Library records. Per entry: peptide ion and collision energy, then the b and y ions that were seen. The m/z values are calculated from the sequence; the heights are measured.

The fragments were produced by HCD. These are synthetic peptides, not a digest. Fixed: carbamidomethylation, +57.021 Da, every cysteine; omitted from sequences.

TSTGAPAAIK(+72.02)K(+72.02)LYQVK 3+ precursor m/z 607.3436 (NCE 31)
<pre>
147.113   100 [y1+]
189.087   35 [b2+]
246.181   66 [y2+]
269.155   3 [y4++]
290.135   4 [b3+]
347.156   1 [b4+]
374.240   32 [y3+]
418.193   16 [b5+]
425.755   8 [y6++]
485.764   1 [b10++]
525.813   30 [y7++]
537.303   64 [y4+]
582.355   11 [y8++]
586.283   17 [b7+]
650.387   86 [y5+]
657.320   39 [b8+]
701.919   28 [y11++]
737.437   5 [y12++]
770.404   14 [b9+]
816.472   1 [y14++]
837.459   27 [b15++]
850.503   97 [y6+]
970.520   4 [b10+]
1050.619   91 [y7+]
1163.703   17 [y8+]
1170.636   4 [b11+]
1234.741   12 [y9+]
1283.721   2 [b12+]
1305.778   6 [y10+]
1402.830   4 [y11+]
</pre>

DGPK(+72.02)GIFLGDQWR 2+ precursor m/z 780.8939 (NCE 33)
<pre>
173.056   1 [b2+]
175.119   15 [y1+]
270.108   6 [b3+]
361.198   5 [y2+]
394.203   1 [b7++]
470.225   5 [b4+]
489.257   25 [y3+]
527.246   9 [b5+]
604.284   4 [y4+]
640.330   4 [b6+]
661.305   37 [y5+]
694.870   12 [y11++]
774.389   28 [y6+]
787.398   2 [b7+]
900.483   1 [b8+]
921.458   77 [y7+]
1034.542   24 [y8+]
1091.563   100 [y9+]
1291.679   13 [y10+]
1388.732   1 [y11+]
</pre>

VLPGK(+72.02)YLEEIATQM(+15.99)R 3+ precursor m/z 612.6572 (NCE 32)
<pre>
175.119   76 [y1+]
213.160   60 [b2+]
225.610   2 [y3++]
276.134   16 [y4++]
311.652   10 [y5++]
322.154   7 [y2+]
365.710   2 [b6++]
367.234   16 [b4+]
450.213   30 [y3+]
551.261   91 [y4+]
567.350   9 [b5+]
622.298   100 [y5+]
730.413   17 [b6+]
735.369   21 [y11++]
735.382   21 [y6+]
812.406   11 [y13++]
843.497   8 [b7+]
864.424   25 [y7+]
972.540   15 [b8+]
993.467   4 [y8+]
1101.583   13 [b9+]
1106.551   11 [y9+]
1269.614   3 [y10+]
1469.730   1 [y11+]
</pre>

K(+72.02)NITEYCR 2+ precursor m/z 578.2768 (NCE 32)
<pre>
175.119   20 [y1+]
315.166   100 [b2+]
428.250   24 [b3+]
498.213   1 [y3+]
529.298   2 [b4+]
658.341   1 [b5+]
821.404   1 [b6+]
841.387   2 [y6+]
</pre>

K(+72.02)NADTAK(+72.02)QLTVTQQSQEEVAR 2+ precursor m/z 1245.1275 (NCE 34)
<pre>
175.119   29 [y1+]
246.156   23 [y2+]
315.166   40 [b2+]
345.224   24 [y3+]
386.203   34 [b3+]
474.267   16 [y4+]
501.230   17 [b4+]
673.315   26 [b6+]
818.400   18 [y7+]
946.459   29 [y8+]
1074.517   23 [y9+]
1175.565   100 [y10+]
1274.634   38 [y11+]
1375.681   86 [y12+]
1488.765   48 [y13+]
1616.824   37 [y14+]
1816.940   21 [y15+]
</pre>

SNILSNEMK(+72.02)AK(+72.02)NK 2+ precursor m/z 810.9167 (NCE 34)
<pre>
147.113   17 [y1+]
202.082   100 [b2+]
261.156   17 [y2+]
315.166   48 [b3+]
461.272   31 [y3+]
515.282   8 [b5+]
532.309   37 [y4+]
732.425   17 [y5+]
863.466   17 [y6+]
1106.551   13 [y8+]
1193.583   39 [y9+]
1306.667   24 [y10+]
</pre>